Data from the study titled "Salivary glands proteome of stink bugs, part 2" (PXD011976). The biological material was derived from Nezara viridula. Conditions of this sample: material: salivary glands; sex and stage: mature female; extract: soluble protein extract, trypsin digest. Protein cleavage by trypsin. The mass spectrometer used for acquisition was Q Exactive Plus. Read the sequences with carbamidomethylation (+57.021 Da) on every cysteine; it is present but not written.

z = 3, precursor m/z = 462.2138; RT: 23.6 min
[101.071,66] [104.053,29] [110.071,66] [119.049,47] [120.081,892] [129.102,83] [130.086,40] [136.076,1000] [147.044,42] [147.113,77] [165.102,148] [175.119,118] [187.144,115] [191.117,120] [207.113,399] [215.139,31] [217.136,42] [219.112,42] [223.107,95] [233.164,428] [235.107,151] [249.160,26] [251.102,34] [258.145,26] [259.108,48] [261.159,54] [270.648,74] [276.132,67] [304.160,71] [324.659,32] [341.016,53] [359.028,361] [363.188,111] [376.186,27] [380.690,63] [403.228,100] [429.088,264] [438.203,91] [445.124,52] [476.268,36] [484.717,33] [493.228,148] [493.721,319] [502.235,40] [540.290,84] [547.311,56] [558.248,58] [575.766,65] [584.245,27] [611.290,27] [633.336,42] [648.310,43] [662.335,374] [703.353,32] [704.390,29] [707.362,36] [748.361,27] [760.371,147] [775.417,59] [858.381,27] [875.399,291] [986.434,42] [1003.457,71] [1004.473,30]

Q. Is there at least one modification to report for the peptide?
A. Yes. Mods: deamidation on N5.

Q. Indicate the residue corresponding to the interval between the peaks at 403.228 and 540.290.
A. The difference is 137.062, which corresponds to histidine (H), residue mass 137.059.

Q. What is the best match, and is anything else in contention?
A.
1) YAFQN(deam)GYHVER (high)

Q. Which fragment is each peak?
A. 136.076 is imm(Y), 120.081 is imm(F), 207.113 is a2, 493.721 is y8-NH3++, 875.399 is y7, 235.107 is b2, 493.228 is y8-H2O++, 760.371 is y6, 191.117 is internal AF-CO, 175.119 is y1, 403.228 is y3, 438.203 is y7++, 540.290 is y4, 270.648 is y4++, 304.160 is y2, 1003.457 is y8, 276.132 is internal FQ, 110.071 is imm(H), 101.071 is imm(Q), 575.766 is y9++, 380.690 is y6++, 219.112 is internal AF, 986.434 is y8-NH3, 502.235 is y8++, 703.353 is y5, 858.381 is y7-NH3, 611.290 is y10++